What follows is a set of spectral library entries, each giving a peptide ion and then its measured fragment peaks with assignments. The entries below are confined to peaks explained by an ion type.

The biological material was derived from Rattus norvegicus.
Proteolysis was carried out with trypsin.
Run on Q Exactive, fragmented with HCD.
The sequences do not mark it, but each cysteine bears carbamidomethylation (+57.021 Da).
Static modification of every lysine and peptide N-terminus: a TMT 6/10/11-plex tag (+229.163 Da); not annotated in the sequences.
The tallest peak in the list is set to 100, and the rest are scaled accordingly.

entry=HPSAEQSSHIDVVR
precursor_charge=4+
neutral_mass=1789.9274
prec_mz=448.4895
mass/charge | Rel. Int. | Annotation
101.071 | 13 | imm(Q)
102.055 | 13 | imm(E)
110.072 | 97 | imm(H)
157.097 | 19 | PS-CO internal
158.092 | 7 | y1-NH3
159.076 | 11 | SA internal
167.081 | 7 | PS-H2O internal
173.092 | 6 | AE-CO internal
175.119 | 40 | y1
184.118 | 13 | b1++
185.092 | 8 | PS internal
201.087 | 7 | AE internal
215.103 | 5 | DV internal
223.155 | 5 | HI-CO internal
225.098 | 5 | SH internal
230.170 | 97 | intact tag
251.150 | 5 | HI internal
257.161 | 11 | y2-NH3
267.155 | 32 | b3-H2O++
274.187 | 7 | y2
276.160 | 15 | b3++
302.674 | 12 | b4-H2O++
311.679 | 5 | b4++
339.234 | 38 | a1
367.229 | 100 | b1
369.716 | 13 | y6++
373.255 | 35 | y3
376.200 | 14 | b5++
440.229 | 9 | b6++
456.750 | 5 | y8++
474.739 | 6 | b7-H2O++
488.283 | 50 | y4
511.773 | 6 | y9-H2O++
512.266 | 10 | y9-NH3++
551.314 | 5 | b3
576.294 | 8 | y10-H2O++
601.366 | 41 | y5
622.350 | 5 | b4
738.426 | 17 | y6
751.392 | 7 | b5
825.457 | 15 | y7
912.489 | 21 | y8
1040.549 | 6 | y9
Conf.: 0.99

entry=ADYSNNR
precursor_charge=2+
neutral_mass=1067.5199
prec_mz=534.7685
mass/charge | Rel. Int. | Annotation
112.087 | 26 | imm(R-NH3)
175.119 | 59 | y1
230.170 | 100 | intact tag
272.136 | 16 | y2-NH3
273.211 | 15 | a1
289.162 | 31 | y2
301.208 | 15 | b1
386.176 | 16 | y3-NH3
416.234 | 72 | b2
648.313 | 17 | b4-H2O
653.298 | 69 | y5
Conf.: 0.95

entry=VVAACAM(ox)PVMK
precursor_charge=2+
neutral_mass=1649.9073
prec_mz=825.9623
mass/charge | Rel. Int. | Annotation
133.043 | 2 | imm(C(cam))
230.170 | 65 | intact tag
232.075 | 1 | AC internal
301.244 | 30 | a1
303.111 | 2 | AAC internal
329.239 | 48 | b1
359.251 | 1 | y1-NH3
376.276 | 29 | y1
400.311 | 7 | a2
428.307 | 33 | b2
471.349 | 2 | a3
499.344 | 29 | b3
507.316 | 23 | y2
542.386 | 2 | a4
570.381 | 24 | b4
606.384 | 2 | y3
703.437 | 47 | y4
730.412 | 17 | b5
773.451 | 5 | a6
786.473 | 14 | y5-CH4SO
793.961 | 100 | precursor-CH4SO++
801.448 | 21 | b6
857.511 | 9 | y6-CH4SO
884.486 | 18 | b7-CH4SO
948.482 | 3 | b7
1017.541 | 10 | y7-CH4SO
1080.606 | 4 | b9-CH4SO
1088.578 | 12 | y8-CH4SO
1159.616 | 15 | y9-CH4SO
1258.684 | 15 | y10-CH4SO
Conf.: 0.99

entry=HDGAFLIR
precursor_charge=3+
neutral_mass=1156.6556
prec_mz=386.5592
mass/charge | Rel. Int. | Annotation
110.071 | 7 | imm(H)
112.087 | 3 | imm(R-NH3)
120.081 | 100 | imm(F)
145.061 | 2 | DG-CO internal
158.092 | 10 | y1-NH3
173.055 | 8 | DG internal
175.119 | 60 | y1
184.118 | 43 | b1++
191.117 | 7 | AF-CO internal
199.180 | 18 | LI-CO internal
219.112 | 7 | AF internal
227.175 | 7 | LI internal
230.170 | 51 | intact tag
233.164 | 16 | FL-CO internal
241.631 | 58 | b2++
244.092 | 3 | DGA internal
261.159 | 10 | FL internal
270.142 | 57 | b3++
271.176 | 23 | y2-NH3
276.134 | 6 | GAF internal
288.203 | 32 | y2
305.660 | 3 | b4++
339.233 | 16 | a1
367.228 | 62 | b1
384.257 | 9 | y3-NH3
401.286 | 51 | y3
482.255 | 31 | b2
531.328 | 2 | y4-NH3
539.276 | 30 | b3
548.354 | 28 | y4
582.318 | 23 | a4
610.313 | 18 | b4
619.392 | 5 | y5
676.413 | 7 | y6
729.385 | 5 | a5
757.378 | 3 | b5
Conf.: 0.99